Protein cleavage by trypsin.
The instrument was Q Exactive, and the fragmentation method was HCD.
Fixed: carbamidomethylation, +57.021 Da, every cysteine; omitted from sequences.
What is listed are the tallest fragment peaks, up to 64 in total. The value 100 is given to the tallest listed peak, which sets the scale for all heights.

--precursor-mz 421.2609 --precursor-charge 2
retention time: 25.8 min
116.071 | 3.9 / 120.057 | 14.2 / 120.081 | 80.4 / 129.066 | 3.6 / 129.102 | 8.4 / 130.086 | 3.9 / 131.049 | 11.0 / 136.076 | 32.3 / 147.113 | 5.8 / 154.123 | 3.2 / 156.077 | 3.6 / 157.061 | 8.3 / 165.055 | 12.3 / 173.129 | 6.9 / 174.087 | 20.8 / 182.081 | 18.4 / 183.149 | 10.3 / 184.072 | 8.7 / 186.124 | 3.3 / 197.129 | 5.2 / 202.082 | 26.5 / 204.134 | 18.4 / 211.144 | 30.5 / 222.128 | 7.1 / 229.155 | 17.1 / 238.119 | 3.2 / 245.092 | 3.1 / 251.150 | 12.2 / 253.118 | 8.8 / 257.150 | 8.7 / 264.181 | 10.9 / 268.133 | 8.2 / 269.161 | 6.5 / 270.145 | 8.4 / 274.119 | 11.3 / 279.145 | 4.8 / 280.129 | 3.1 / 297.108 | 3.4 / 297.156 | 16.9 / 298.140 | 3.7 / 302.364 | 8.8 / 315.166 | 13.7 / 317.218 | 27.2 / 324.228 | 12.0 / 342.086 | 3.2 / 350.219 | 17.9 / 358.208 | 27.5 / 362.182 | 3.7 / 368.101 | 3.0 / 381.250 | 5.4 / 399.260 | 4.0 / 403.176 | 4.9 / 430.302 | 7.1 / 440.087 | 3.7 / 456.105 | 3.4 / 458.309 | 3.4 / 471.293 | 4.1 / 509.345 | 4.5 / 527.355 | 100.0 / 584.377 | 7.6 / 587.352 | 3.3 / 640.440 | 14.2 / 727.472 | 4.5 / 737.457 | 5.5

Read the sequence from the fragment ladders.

Precursor: m/z 421.2609; charge: 2+; neutral mass: 840.507 Da.

Here is the y series, read from the C-terminus and starting from water plus a proton (19.018):
y1 147.113: +128.095 = K
y2 204.134: +57.021 = G
y3 317.218: +113.084 = L/I
y4 430.302: +113.084 = L/I
y5 527.355: +97.053 = P
y6 640.440: +113.085 = L/I
y7 727.472: +87.032 = S
MH+ minus the last y ion: 114.04 = N

b series | from N-terminus | start H+ (1.007):
b2 202.082: +201.075 = maybe N + S; order not shown
b3 315.166: +113.084 = L/I

Peptide match NSIPLIGK; calc. mass 840.507 Da. Caveat: nothing in these steps tells L from I.

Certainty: confident
Matched peaks:
- y1-H2O, 129.102
- y1-NH3, 130.086
- y1, 147.113
- a2, 174.087
- b2-H2O, 184.072
- y2-H2O, 186.124
- b2, 202.082
- y2, 204.134
- y5++, 264.181
- b3-H2O, 297.156
- b3-NH3, 298.140
- b3, 315.166
- y3, 317.218
- internal IPL, 324.228
- internal PLIG, 381.250
- y4, 430.302
- y5, 527.355
- y6, 640.440
- y7, 727.472